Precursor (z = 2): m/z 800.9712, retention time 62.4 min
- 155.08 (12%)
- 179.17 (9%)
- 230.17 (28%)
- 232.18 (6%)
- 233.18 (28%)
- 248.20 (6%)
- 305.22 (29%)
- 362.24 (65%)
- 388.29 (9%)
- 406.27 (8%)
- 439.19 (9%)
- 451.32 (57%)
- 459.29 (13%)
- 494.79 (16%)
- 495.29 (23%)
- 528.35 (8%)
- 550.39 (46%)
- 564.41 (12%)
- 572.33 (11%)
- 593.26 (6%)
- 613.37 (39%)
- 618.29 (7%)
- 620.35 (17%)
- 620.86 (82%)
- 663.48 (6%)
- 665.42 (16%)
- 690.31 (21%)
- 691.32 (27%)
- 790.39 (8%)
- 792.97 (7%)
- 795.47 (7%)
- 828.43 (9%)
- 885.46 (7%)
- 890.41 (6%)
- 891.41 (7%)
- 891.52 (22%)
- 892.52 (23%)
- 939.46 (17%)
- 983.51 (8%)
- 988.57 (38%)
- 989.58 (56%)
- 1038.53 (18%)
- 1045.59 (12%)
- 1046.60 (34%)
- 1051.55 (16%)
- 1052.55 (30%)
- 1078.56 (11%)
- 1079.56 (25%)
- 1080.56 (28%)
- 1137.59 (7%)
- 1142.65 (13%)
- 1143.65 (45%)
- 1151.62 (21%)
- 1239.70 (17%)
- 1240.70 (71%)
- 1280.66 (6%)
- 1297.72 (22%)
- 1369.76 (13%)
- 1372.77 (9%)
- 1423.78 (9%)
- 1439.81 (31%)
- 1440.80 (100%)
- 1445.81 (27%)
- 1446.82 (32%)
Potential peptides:
1) [TMTpro]-GPPGPPEDVK[TMTpro] (prob. 99%)
Chemical formula: C60[13C]14H119N13[15N]4O21 | Theoretical neutral mass: 1599.9118 Da | Share of listed intensity explained: 32% | Bonds covered: 8 of 9 | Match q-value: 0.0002 | Protein match: Contactin-6 (Cntn6, Q9JMB8) | Position in protein: 596-605 | Measured neutral mass: 1599.928 Da | Order not shown by the fragments: P6-E7
Assigned peaks: 305.22: intact tag; 362.24: b(1); 439.19: PPED internal; 451.32: y(1); 459.29: b(2); 494.79: y(6)(2+); 528.35: a(3); 550.39: y(2); 593.26: PGPPED internal; 613.37: b(4); 620.35: y(9)(2+); 665.42: y(3); 891.52: y(5); 892.52: y(5) isotope; 988.57: y(6); 1045.59: y(7); 1051.55: b(8); 1142.65: y(8); 1239.70: y(9)
Probable co-eluting peptide: [TMTpro]-TSTESEVLK[TMTpro] [z=2] - 564.41: y(2); 663.48: y(3); 939.46: b(6); 1038.53: b(7); 1151.62: b(8)

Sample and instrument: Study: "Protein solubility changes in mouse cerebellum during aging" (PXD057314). The sample under study is from Mus musculus. Conditions of this sample: run type: fraction series; material: cerebellum; fraction: 54. Peptides were produced with trypsin as the protease. The instrument was Orbitrap Exploris 480, and the fragmentation method was HCD.